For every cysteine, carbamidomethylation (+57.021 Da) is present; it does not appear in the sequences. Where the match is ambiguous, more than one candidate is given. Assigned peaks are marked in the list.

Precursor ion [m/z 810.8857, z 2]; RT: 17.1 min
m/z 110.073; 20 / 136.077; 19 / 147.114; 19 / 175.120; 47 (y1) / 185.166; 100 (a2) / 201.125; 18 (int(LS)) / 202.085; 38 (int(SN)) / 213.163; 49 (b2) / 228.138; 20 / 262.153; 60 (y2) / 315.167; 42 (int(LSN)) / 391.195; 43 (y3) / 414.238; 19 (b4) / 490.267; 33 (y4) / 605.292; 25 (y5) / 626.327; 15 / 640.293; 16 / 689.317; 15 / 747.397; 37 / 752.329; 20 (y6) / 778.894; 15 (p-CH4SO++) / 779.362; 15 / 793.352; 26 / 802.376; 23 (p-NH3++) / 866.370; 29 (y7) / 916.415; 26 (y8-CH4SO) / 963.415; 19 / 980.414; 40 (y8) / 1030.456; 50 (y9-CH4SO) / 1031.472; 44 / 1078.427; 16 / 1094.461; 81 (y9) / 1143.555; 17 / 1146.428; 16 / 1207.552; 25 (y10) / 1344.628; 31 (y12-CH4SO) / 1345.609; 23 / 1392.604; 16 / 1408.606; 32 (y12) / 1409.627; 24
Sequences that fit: {"VLSNLNNNM(+15.99)DVESR": 0.99}
Modifications: oxidation on M9 | Molecular formula: C64H109N21O26S | Error: -0.3 ppm | Backbone bonds with an ion: 11 of 13 | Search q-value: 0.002 | From protein: Protein transport protein Sec16A (SEC16A, O15027) | Species: Homo sapiens | Precursor neutral mass: 1619.757 Da | Order not fixed by the main ion series: V1-L2, S3-N4

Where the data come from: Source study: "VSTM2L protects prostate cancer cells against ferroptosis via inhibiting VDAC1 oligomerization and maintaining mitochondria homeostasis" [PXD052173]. The sample derives from Homo sapiens. The study asks how VSTM2L regulates ferroptosis in prostate cancer cells through VDAC1. Flag-tagged VDAC1 or VSTM2L was immunoprecipitated from overexpressing LNCaP cells and co-precipitated proteins were identified by mass spectrometry. The sample: strain: LNCaP; material: cells; health: prostate cancer; genotype: overexpression of Flag-VDAC1; treatment: anti-Flag pull-down of VDAC1; extract: anti-Flag immunoprecipitate, gel bands. Cleaved with trypsin. How were the spectra acquired? On Q Exactive HF, using HCD.